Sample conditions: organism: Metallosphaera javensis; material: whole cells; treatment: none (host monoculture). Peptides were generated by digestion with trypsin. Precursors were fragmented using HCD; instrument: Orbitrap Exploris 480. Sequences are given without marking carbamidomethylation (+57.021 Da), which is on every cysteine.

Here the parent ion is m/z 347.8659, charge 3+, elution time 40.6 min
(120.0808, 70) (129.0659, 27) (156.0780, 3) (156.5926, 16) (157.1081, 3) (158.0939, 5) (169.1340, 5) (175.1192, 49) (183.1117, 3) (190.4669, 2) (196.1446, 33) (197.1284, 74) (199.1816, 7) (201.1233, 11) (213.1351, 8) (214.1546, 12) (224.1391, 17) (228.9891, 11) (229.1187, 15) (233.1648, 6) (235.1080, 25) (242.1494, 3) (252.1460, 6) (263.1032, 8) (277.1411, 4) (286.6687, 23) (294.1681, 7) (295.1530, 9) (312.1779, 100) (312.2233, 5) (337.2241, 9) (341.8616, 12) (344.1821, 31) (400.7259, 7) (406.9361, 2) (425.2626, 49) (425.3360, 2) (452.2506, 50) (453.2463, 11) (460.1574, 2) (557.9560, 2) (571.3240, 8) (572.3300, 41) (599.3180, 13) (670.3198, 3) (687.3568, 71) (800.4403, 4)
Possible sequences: {"QIIDFIHR": "99%"}
Modified residues: none
Chemical formula: C48H76N14O12
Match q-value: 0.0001
Order not fixed by the main ion series: Q1-I2
Fragment assignments: 175.1192 [y1], 312.1779 [y2], 156.5926 [y2^2], 425.2626 [y3], 213.1351 [y3^2], 572.3300 [y4], 286.6687 [y4^2], 687.3568 [y5], 344.1821 [y5^2], 800.4403 [y6], 400.7259 [y6^2], 242.1494 [b2], 157.1081 [y1-H2O], 158.0939 [y1-NH3], 294.1681 [y2-H2O], 295.1530 [y2-NH3], 224.1391 [b2-H2O], 337.2241 [b3-H2O], 452.2506 [b4-H2O], 599.3180 [b5-H2O], 214.1546 [a2], 341.8616 [p-H2O^3], 201.1233 [int. ID-CO], 229.1187 [int. ID], 235.1080 [int. DF-CO], 263.1032 [int. DF], 120.0808 [imm. F]